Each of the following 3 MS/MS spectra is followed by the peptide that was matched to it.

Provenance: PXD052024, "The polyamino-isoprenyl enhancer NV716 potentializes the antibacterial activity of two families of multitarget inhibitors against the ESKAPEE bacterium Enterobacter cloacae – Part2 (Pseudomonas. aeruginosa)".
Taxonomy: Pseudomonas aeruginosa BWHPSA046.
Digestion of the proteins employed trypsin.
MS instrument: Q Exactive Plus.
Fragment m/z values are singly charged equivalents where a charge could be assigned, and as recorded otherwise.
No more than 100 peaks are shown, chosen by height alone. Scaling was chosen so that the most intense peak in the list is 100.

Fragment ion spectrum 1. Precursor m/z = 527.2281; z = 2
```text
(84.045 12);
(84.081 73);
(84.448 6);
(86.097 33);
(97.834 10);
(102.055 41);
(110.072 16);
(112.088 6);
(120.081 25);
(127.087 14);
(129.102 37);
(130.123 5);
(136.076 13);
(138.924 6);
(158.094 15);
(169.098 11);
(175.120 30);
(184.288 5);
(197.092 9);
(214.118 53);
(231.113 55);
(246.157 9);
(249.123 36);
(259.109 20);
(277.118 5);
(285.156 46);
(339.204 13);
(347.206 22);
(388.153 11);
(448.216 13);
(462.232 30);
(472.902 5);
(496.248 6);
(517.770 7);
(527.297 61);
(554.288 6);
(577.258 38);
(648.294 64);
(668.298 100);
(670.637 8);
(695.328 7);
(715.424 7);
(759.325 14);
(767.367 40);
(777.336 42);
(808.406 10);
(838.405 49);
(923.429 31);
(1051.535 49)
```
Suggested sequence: EFEADDTAR
Assignment confidence: 99%
Interpreted peaks:
84.045 immonium E-18
102.055 a1
112.088 immonium R-17
120.081 immonium F
158.094 y1-17
175.120 y1
246.157 y2
249.123 a2
259.109 b2-18
277.118 b2
347.206 y3
388.153 b3-18
462.232 y4
577.258 y5
648.294 y6
759.325 y7-18
777.336 y7

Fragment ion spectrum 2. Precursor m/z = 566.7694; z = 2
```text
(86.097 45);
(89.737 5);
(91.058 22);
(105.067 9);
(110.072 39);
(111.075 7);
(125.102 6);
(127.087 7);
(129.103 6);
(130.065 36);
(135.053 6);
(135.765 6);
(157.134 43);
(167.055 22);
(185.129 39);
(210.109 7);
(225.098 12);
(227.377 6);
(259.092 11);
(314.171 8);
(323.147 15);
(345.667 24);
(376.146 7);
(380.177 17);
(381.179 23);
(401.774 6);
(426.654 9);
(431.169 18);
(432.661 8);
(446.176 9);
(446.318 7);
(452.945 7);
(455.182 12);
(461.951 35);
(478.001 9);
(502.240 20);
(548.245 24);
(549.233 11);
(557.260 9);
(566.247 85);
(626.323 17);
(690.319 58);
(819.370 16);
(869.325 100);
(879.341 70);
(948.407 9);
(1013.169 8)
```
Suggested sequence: LAEEPNM[+15.9949]QGK
Assignment confidence: 90%
Interpreted peaks:
86.097 immonium L/I
129.103 y1-18
157.134 a2
185.129 b2
314.171 b3
345.667 y6(2+)
626.323 y6-64
690.319 y6
819.370 y7
948.407 y8

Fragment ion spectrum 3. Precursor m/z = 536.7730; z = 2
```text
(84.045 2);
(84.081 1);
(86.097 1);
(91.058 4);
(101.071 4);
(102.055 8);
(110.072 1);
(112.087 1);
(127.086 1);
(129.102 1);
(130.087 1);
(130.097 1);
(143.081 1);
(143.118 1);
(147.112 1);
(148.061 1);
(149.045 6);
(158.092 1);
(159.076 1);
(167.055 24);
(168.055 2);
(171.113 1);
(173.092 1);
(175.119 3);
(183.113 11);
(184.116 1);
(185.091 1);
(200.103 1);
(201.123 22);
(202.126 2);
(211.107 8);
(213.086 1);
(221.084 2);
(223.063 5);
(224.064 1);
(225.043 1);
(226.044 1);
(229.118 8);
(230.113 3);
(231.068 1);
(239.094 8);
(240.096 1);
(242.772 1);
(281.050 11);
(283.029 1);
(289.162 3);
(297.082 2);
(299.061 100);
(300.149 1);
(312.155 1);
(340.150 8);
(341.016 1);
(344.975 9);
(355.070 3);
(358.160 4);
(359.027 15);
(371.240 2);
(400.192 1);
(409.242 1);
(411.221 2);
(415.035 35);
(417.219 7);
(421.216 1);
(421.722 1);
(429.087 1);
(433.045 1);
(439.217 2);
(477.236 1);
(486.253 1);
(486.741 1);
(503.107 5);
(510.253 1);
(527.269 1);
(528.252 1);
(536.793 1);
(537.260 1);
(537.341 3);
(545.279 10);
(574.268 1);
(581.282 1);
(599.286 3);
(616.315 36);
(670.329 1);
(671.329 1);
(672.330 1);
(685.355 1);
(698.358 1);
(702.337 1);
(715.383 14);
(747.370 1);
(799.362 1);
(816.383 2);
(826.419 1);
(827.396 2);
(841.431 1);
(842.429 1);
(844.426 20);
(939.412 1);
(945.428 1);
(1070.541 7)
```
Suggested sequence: EVEVAQQNR
Assignment confidence: 99%
Interpreted peaks:
84.045 immonium E-18
101.071 immonium Q
102.055 a1
112.087 immonium R-17
158.092 y1-17
175.119 y1
201.123 a2
202.126 a2 13C
211.107 b2-18
229.118 b2
289.162 y2
300.149 y5-17(2+)
340.150 b3-18
358.160 b3
400.192 y3-17
417.219 y3
439.217 b4-18
510.253 b5-18
527.269 y4-18
545.279 y4
599.286 y5-17
616.315 y5
698.358 y6-17
715.383 y6
826.419 y7-18
827.396 y7-17
844.426 y7